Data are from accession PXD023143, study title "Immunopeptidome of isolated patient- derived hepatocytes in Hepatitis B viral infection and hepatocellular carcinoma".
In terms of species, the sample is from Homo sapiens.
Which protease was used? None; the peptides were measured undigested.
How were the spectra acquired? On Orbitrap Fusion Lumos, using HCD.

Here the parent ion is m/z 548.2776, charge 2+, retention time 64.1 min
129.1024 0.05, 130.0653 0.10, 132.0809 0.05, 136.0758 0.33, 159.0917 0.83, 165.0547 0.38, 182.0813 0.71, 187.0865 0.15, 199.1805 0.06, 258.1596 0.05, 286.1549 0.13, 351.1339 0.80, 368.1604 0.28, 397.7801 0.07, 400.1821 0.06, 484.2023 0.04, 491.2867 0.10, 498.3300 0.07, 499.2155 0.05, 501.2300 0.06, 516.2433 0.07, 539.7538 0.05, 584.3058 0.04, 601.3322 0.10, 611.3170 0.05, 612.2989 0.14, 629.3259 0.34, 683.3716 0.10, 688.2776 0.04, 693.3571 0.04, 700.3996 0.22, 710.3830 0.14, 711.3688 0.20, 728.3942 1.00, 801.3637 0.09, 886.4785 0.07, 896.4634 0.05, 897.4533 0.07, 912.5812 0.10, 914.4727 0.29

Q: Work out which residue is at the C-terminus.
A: Y (tyrosine).

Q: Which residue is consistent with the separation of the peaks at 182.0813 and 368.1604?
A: With a residue mass of 186.0793, tryptophan (W) matches the gap of 186.0791.

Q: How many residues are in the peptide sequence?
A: 9 residues in total.

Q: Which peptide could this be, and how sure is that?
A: KTDNGIVWY, 99%

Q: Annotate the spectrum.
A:
ion	m/z
y1 +Y	182.0813
y2 +W	368.1604
b5	516.2433
b6 +I	629.3259
b7 +V	728.3942
b8 +W	914.4727
b5-NH3	499.2155
b6-H2O	611.3170
b6-NH3	612.2989
b7-H2O	710.3830
b7-NH3	711.3688
b8-H2O	896.4634
b8-NH3	897.4533
a6	601.3322
a7	700.3996
a8	886.4785
internal-VW-CO	258.1596
internal-VW	286.1549
internal-DNGI	400.1821
Y immonium	136.0758
W immonium	159.0917

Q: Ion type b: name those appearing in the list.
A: b5, b6, b7 and b8.

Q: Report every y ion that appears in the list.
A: y1 and y2.

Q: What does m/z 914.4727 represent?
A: The peak at m/z 914.4727 is assigned to b8, which represents the first 8 residues (KTDNGIVW), charge 1+.

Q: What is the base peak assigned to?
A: m/z 728.3942, ion b7, the first 7 residues (KTDNGIV), charge 1+.